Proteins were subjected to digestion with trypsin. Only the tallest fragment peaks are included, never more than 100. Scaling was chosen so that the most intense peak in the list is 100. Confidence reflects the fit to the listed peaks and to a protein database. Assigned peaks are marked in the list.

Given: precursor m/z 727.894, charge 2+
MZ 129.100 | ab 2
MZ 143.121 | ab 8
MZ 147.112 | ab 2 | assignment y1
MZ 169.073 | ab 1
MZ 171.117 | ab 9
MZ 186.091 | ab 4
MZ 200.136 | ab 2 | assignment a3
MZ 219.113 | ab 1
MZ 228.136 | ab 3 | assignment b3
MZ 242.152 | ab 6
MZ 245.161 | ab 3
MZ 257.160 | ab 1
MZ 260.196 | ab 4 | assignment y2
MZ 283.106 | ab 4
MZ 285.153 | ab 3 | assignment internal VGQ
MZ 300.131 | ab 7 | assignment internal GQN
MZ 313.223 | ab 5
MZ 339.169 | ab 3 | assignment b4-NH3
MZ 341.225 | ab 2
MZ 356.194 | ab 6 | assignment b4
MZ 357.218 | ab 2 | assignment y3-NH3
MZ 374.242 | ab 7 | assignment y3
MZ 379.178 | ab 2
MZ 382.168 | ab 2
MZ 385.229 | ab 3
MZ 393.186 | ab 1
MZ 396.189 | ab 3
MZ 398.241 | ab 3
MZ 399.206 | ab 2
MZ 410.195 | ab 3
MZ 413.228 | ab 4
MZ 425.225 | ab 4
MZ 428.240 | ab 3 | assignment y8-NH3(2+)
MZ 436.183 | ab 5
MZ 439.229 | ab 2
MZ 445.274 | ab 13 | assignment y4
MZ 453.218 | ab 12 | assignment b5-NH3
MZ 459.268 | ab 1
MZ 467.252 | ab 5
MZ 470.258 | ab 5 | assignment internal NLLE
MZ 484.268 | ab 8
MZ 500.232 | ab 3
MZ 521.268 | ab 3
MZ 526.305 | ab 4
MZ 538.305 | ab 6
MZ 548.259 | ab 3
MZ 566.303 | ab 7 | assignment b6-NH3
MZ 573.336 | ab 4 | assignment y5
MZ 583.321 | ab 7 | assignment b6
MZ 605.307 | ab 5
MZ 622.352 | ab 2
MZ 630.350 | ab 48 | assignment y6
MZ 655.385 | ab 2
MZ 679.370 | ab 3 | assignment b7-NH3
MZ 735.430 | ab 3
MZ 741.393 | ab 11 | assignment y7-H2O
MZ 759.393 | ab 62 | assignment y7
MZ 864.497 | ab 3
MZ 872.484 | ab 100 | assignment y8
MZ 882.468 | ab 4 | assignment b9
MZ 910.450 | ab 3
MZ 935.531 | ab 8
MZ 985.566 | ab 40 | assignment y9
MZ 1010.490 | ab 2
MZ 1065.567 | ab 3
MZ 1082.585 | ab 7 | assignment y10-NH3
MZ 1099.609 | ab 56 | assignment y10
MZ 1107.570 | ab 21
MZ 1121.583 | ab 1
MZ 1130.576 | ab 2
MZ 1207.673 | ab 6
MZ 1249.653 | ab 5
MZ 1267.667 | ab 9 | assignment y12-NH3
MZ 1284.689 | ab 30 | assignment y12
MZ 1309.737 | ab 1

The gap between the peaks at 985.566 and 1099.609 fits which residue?
Difference 114.043, in line with asparagine (N) (residue mass 114.043).

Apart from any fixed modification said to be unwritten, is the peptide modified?
Negative.

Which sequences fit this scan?
AVGQNLLEGQANLK
Conf.: near certain, 99%

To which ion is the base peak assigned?
That's y8 at m/z 872.484, in other words the last 8 residues (LEGQANLK), charge 1+.